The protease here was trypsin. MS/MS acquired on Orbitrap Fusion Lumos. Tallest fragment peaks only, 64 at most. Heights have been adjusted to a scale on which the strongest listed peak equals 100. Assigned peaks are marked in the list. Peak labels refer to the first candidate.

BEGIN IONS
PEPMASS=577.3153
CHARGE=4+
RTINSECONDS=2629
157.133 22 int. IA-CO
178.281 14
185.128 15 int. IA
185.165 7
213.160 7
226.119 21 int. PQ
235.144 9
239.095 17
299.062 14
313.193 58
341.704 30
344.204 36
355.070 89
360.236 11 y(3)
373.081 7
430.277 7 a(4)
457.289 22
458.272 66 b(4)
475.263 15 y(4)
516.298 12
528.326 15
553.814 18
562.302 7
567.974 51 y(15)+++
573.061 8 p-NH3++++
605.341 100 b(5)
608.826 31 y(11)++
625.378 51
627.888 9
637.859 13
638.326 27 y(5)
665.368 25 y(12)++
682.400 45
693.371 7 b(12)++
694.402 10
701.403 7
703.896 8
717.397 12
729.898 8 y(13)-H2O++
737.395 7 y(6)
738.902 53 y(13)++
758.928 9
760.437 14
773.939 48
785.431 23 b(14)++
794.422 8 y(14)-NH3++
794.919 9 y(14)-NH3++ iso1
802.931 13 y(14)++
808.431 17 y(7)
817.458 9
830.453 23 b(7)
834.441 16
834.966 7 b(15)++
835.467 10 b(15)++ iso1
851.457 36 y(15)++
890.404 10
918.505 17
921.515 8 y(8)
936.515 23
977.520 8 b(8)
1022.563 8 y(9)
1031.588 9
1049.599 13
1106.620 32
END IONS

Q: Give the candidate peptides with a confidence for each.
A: RSTIFPQFIGHTIAVYDGRK [near certain]

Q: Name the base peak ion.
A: For m/z 605.341, the assignment is b(5): the first 5 residues (RSTIF), charge 1+.